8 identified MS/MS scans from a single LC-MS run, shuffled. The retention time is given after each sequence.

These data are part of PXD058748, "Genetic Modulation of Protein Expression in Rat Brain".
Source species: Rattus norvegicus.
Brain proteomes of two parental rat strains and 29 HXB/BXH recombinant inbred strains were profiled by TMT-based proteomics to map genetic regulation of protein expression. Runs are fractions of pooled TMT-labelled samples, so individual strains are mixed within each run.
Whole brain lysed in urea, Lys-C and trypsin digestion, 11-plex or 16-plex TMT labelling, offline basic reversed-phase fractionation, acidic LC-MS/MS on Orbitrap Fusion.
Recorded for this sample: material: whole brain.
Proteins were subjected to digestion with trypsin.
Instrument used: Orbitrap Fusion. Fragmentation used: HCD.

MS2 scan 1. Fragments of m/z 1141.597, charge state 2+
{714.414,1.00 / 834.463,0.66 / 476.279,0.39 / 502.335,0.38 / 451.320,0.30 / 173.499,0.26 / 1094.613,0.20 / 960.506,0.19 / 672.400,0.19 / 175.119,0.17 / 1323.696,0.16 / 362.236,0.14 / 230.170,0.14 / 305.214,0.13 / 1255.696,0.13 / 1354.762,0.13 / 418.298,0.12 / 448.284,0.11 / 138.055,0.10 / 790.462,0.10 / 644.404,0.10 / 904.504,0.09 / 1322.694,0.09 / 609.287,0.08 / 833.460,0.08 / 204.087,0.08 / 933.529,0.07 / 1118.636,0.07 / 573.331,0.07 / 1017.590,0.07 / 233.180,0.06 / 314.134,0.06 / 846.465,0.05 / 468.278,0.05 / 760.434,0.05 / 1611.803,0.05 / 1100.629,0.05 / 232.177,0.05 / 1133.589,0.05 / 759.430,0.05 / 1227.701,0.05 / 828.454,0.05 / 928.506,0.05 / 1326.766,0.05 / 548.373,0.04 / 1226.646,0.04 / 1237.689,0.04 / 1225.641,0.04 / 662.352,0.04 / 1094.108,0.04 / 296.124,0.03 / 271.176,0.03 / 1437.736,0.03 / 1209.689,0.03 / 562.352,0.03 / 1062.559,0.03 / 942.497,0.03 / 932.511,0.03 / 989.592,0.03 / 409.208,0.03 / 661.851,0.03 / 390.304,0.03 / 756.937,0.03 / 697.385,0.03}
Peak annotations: 175.12 y1 +R; 502.34 y4 +TIL; 714.41 y6 +PD; 928.51 y8 +VD; 1322.69 y12; 661.85 y12(2+); 362.24 b1 +(+304.21)-G; 476.28 b2 +N; 573.33 b3 +P; 672.40 b4 +V; 759.43 b5 +S; 846.47 b6 +S; 960.51 b7 +N; 1225.64 b10 +PPA; 271.18 y2-17; 697.39 y6-17; 828.45 b6-18; 942.50 b7-18; 448.28 a2; 644.40 a4; 932.51 a7; 296.12 int(PDT-18); 314.13 int(PDT); 609.29 int(PPAEVD); 305.21 intact tag; 662.35 y12(2+) M+1; 1226.65 b10 M+1
ID: (+304.21)-GNPVSSNPPAEVDPDTILR
Confidence: 0.99
Competing matches: none
Retention time: 67.1 min

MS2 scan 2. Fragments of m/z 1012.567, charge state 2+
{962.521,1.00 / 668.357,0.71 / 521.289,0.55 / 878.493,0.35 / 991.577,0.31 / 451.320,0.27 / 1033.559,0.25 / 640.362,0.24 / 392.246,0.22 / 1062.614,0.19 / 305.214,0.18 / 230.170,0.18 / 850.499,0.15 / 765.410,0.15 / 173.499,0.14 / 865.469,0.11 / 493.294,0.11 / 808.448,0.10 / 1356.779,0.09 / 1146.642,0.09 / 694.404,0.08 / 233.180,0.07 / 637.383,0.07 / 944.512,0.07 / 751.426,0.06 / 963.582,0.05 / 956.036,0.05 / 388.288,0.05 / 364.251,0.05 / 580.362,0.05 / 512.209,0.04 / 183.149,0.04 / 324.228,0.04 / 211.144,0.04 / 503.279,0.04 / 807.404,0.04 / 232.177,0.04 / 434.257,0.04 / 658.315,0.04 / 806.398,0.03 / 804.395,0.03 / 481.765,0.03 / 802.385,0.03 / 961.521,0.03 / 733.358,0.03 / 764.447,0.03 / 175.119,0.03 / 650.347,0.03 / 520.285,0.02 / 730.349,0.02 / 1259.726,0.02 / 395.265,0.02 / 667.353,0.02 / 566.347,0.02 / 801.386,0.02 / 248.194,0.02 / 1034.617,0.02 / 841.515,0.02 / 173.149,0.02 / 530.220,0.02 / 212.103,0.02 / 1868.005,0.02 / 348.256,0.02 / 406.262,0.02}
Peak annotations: 451.32 y1 +K(+304.21); 580.36 y2 +E; 637.38 y3 +G; 694.40 y4 +G; 751.43 y5 +G; 808.45 y6 +G; 865.47 y7 +G; 962.52 y8 +P; 481.77 y8(2+); 1033.56 y9 +A; 1146.64 y10 +L; 1259.73 y11 +I; 1356.78 y12 +P; 392.25 b1 +(+304.21)-S; 521.29 b2 +E; 668.36 b3 +F; 765.41 b4 +P; 878.49 b5 +I; 991.58 b6 +L; 1062.61 b7 +A; 944.51 y8-18; 503.28 b2-18; 650.35 b3-18; 364.25 a1; 493.29 a2; 640.36 a3; 850.50 a5; 963.58 a6; 1034.62 a7; 183.15 int(PI-28); 211.14 int(PI); 212.10 int(PGG); 324.23 int(PIL); 395.27 int(PILA); 305.21 intact tag
ID: (+304.21)-SEFPILAPGGGGGEK(+304.21)
Confidence: 0.99
Competing matches: none
Retention time: 73.9 min

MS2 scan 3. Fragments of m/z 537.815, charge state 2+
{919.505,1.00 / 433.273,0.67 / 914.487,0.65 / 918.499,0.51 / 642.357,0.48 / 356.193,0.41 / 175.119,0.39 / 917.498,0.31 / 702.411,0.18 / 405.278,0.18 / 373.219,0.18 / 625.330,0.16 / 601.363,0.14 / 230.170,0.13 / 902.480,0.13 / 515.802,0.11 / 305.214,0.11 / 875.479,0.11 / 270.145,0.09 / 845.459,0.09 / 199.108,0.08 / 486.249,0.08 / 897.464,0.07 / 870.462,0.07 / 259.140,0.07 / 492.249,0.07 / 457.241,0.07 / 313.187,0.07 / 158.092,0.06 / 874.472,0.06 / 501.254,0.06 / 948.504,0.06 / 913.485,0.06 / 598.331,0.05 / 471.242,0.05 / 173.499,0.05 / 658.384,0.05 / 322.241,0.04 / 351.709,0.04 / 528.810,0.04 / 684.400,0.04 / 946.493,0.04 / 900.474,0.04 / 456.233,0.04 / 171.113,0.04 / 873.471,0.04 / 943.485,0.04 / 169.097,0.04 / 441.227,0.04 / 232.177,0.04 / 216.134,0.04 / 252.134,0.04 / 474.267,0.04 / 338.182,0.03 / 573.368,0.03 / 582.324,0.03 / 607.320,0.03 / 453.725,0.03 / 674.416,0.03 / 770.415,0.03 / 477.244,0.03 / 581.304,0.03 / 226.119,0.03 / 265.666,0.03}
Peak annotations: 175.12 y1 +R; 373.22 y3 +PT; 474.27 y4 +T; 642.36 y6 +PA; 433.27 b1 +(+304.21)-Q; 601.36 b3 +PA; 702.41 b4 +T; 158.09 y1-17; 259.14 y2-17; 356.19 y3-17; 457.24 y4-17; 625.33 y6-17; 684.40 b4-18; 405.28 a1; 573.37 a3; 674.42 a4; 528.81 precursor-18(2+); 252.13 int(PAT-18); 270.15 int(PAT); 305.21 intact tag
ID: (+304.21)-QPATPTR
Confidence: 0.85
Competing matches: another sequence or form (0.15)
Retention time: 12.7 min

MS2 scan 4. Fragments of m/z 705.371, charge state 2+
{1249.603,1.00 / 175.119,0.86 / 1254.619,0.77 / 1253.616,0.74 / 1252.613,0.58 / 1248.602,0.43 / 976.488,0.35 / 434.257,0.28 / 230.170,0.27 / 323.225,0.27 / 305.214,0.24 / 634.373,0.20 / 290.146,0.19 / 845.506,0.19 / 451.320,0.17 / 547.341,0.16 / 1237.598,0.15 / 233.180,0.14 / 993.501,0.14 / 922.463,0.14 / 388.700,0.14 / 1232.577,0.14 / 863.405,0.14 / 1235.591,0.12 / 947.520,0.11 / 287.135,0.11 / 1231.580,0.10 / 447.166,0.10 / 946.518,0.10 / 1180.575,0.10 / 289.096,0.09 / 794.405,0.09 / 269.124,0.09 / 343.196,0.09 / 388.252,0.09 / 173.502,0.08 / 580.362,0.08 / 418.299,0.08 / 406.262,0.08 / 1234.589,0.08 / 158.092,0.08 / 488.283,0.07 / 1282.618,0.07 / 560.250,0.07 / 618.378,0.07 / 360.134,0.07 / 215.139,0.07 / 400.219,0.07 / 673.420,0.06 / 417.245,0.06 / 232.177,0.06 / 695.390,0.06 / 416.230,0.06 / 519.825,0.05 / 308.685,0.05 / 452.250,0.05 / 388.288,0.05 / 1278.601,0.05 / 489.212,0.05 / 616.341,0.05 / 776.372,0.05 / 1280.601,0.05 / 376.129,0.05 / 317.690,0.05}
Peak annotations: 175.12 y1 +R; 417.25 y3 +LE; 488.28 y4 +A; 616.34 y5 +Q; 776.37 y6 +C(+57.02); 863.41 y7 +S; 976.49 y8 +L; 434.26 b1 +(+304.21)-E; 547.34 b2 +L; 634.37 b3 +S; 794.41 b4 +C(+57.02); 922.46 b5 +Q; 993.50 b6 +A; 158.09 y1-17; 287.14 y2-17; 400.22 y3-17; 406.26 a1; 360.13 int(C(+57.02)QA); 376.13 int(SC(+57.02)Q); 447.17 int(SC(+57.02)QA); 489.21 int(LSC(+57.02)Q); 305.21 intact tag
ID: (+304.21)-ELSC(+57.02)QALER
Confidence: 0.99
Competing matches: none
Retention time: 32.9 min

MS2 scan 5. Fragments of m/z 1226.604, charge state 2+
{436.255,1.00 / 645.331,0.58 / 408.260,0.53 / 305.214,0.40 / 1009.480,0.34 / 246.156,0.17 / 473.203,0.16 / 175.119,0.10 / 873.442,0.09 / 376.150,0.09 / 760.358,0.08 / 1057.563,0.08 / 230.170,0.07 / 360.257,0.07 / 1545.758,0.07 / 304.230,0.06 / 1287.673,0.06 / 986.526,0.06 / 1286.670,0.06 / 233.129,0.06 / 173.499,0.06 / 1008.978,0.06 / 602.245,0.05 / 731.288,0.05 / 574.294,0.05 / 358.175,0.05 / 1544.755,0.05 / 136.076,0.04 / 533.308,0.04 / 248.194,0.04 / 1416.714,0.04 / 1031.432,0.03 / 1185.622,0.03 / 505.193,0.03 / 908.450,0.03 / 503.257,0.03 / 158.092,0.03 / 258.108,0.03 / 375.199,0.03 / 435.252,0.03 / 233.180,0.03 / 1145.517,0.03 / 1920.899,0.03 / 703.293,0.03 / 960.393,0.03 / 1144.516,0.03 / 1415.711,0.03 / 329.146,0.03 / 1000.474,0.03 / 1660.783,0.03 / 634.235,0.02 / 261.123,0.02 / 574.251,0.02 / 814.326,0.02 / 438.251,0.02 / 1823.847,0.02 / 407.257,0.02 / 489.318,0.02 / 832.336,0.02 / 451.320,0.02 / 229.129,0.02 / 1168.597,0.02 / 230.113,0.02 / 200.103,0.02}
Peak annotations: 175.12 y1 +R; 246.16 y2 +A; 375.20 y3 +E; 503.26 y4 +Q; 574.29 y5 +A; 645.33 y6 +A; 760.36 y7 +D; 873.44 y8 +I; 986.53 y9 +I; 1057.56 y10 +A; 1185.62 y11 +Q; 1286.67 y12 +T; 1415.71 y13 +E; 1544.76 y14 +E; 1008.98 y18(2+); 436.26 b1 +(+304.21)-M; 533.31 b2 +P; 908.45 b5 +PYD; 158.09 y1-17; 229.13 y2-17; 358.18 y3-17; 1168.60 y11-17; 1000.47 y18-17(2+); 408.26 a1; 200.10 int(QA); 230.11 int(TQ); 233.13 int(PY-28); 258.11 int(QE); 261.12 int(PY); 329.15 int(AQE); 376.15 int(PYD); 473.20 int(PPYD); 505.19 int(PYDE); 602.25 int(PPYDE); 634.24 int(PYDEE); 731.29 int(PPYDEE); 136.08 Y immonium; 305.21 intact tag; 1287.67 y12 M+1; 1416.71 y13 M+1; 1545.76 y14 M+1
ID: (+304.21)-MPPYDEETQAIIDAAQEAR
Confidence: 0.99
Competing matches: none
Retention time: 91.0 min

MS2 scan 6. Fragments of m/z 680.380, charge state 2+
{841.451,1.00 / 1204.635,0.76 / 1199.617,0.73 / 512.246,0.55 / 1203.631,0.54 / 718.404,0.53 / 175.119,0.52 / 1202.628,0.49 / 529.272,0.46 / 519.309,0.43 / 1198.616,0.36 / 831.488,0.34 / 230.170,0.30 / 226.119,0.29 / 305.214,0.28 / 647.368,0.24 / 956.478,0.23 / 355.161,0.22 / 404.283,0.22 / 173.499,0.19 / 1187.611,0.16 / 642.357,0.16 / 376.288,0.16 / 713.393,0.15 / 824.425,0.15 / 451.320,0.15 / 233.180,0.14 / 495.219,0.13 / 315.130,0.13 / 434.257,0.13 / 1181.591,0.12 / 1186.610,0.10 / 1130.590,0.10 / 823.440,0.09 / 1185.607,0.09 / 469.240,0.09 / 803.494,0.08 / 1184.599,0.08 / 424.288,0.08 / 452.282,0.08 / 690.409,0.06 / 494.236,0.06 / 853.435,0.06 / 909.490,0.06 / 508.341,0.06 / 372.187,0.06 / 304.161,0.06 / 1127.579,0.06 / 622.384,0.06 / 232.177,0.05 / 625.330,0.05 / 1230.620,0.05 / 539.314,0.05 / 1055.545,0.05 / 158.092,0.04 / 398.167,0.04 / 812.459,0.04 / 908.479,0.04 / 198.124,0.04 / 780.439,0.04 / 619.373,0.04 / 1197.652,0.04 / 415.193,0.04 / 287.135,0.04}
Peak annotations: 175.12 y1 +R; 304.16 y2 +E; 529.27 y4 +PQ; 642.36 y5 +L; 713.39 y6 +A; 841.45 y7 +Q; 956.48 y8 +D; 404.28 b1 +(+304.21)-V; 519.31 b2 +D; 647.37 b3 +Q; 718.40 b4 +A; 831.49 b5 +L; 158.09 y1-17; 287.14 y2-17; 415.19 y3-17; 512.25 y4-17; 625.33 y5-17; 823.44 y7-18; 824.43 y7-17; 376.29 a1; 619.37 a3; 690.41 a4; 803.49 a5; 198.12 int(PQ-28); 226.12 int(PQ); 315.13 int(DQA); 355.16 int(PQE); 305.21 intact tag
ID: (+304.21)-VDQALPQER
Confidence: 0.99
Competing matches: none
Retention time: 28.5 min

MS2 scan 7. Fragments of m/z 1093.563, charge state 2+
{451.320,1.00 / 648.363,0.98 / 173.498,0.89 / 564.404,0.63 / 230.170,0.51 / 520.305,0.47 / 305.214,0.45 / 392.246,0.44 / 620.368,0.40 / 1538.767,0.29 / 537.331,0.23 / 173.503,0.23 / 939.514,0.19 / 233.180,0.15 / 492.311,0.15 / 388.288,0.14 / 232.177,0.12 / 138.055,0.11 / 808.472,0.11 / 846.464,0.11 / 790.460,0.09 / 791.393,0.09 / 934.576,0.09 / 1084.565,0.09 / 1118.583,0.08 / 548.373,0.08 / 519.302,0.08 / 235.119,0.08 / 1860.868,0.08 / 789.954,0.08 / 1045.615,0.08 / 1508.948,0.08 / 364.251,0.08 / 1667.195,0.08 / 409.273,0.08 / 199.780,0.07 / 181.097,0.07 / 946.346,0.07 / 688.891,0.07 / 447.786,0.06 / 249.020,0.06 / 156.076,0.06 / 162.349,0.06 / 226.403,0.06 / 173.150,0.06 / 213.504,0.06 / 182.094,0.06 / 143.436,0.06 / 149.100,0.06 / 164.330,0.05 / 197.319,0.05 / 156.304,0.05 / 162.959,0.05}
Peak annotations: 451.32 y1 +K(+304.21); 564.40 y2 +L; 808.47 y4 +ED; 939.51 y5 +M; 1538.77 y11; 392.25 b1 +(+304.21)-S; 520.31 b2 +Q; 648.36 b3 +Q; 846.46 b5 +PT; 1118.58 b8 +GSQ; 790.46 y4-18; 364.25 a1; 492.31 a2; 620.37 a3; 1084.57 precursor-18(2+); 305.21 intact tag
ID: (+304.21)-SQQPTGSQEMEDLK(+304.21)
Confidence: 0.99
Competing matches: none
Retention time: 42.7 min

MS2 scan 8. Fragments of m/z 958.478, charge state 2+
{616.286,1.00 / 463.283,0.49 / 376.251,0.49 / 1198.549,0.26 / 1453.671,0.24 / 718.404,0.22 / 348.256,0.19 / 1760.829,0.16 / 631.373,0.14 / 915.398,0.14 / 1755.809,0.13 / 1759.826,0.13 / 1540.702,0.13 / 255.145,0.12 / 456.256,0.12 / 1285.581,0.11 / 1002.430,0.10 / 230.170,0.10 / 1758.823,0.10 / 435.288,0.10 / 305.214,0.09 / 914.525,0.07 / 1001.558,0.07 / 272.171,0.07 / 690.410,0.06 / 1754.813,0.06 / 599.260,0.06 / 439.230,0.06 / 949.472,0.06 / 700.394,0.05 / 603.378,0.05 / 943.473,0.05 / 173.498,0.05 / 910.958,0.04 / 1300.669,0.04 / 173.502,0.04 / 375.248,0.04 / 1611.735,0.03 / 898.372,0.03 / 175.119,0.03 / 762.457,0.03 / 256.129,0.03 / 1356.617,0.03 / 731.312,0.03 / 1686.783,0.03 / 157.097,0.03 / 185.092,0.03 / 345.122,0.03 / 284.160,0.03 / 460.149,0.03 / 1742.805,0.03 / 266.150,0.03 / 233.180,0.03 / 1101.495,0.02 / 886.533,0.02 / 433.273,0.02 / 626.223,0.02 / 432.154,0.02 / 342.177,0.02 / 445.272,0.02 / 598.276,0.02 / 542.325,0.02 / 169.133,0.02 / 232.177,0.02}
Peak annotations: 175.12 y1 +R; 272.17 y2 +P; 456.26 y4 +PS; 616.29 y5 +C(+57.02); 731.31 y6 +D; 915.40 y8 +PS; 1002.43 y9 +S; 1101.50 y10 +V; 1198.55 y11 +P; 1285.58 y12 +S; 1356.62 y13 +A; 1453.67 y14 +P; 1540.70 y15 +S; 376.25 b1 +(+304.21)-A; 463.28 b2 +S; 631.37 b4 +PA; 718.40 b5 +S; 914.53 b7 +PV; 1001.56 b8 +S; 1300.67 b11 +PSD; 255.15 y2-17; 342.18 y3-17; 439.23 y4-17; 598.28 y5-18; 599.26 y5-17; 898.37 y8-17; 445.27 b2-18; 542.33 b3-18; 700.39 b5-18; 348.26 a1; 435.29 a2; 603.38 a4; 690.41 a5; 886.53 a7; 949.47 precursor-18(2+); 157.10 int(SP-28); 185.09 int(SP); 256.13 int(SPA); 266.15 int(SPV-18); 284.16 int(SPV); 345.12 int(C(+57.02)PS); 460.15 int(PSDC(+57.02)); 305.21 intact tag
ID: (+304.21)-ASPASPVSPSDC(+57.02)PSPR
Confidence: 0.99
Competing matches: none
Retention time: 25.5 min